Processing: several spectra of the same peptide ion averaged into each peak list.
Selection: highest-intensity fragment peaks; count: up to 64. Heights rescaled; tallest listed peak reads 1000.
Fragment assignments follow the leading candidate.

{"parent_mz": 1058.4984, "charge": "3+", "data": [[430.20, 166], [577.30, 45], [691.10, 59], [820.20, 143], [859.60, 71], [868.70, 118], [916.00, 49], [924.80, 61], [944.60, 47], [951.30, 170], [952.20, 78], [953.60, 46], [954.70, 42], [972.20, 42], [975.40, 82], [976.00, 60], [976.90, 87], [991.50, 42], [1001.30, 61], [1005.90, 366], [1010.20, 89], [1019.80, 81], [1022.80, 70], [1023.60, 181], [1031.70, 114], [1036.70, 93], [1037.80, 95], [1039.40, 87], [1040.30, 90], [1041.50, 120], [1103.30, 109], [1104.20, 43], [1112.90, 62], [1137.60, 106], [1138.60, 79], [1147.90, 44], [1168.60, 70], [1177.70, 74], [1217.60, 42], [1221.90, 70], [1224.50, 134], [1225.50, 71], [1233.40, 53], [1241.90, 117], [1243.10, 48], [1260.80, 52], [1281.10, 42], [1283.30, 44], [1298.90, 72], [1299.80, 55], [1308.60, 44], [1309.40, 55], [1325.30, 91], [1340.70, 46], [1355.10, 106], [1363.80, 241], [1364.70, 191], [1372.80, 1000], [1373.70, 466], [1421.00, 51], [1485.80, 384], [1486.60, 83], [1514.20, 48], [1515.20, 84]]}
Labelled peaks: y4 (430.20) | y5 (577.30) | y6 (691.10) | y8 (951.30) | y9 (1137.60) | y10 (1224.50) | y11 (1325.30) | b16^2 (868.70) | b18^2 (975.40) | b21^2 (1177.70) | b22^2 (1241.90) | b26^2 (1485.80) | b27^2 (1514.20) | b17-H2O^2 (916.00) | b19-H2O^2 (1010.20) | b20-H2O^2 (1103.30) | b21-H2O^2 (1168.60) | y7 or y14^2 (820.20) | b24^2 or b13 (1372.80) | y8 M+1 (952.20) | y9 M+1 (1138.60) | y10 M+1 (1225.50)
Suggested sequence: YLATLDTLSGHTVYEAITSWMENM(ox)PEGK [0.98]
Mods: oxidation on M24 | Formula: C140H213N33O47S2 | Monoisotopic mass: 3172.4733 Da | Bond coverage: 11 of 27 | Taxon: Rattus norvegicus | Order taken from the database: Y1-A16, P25-E26

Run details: Organism of origin: Rattus norvegicus. Fragmentation by CID. Fragment tolerance: 0.5 m/z.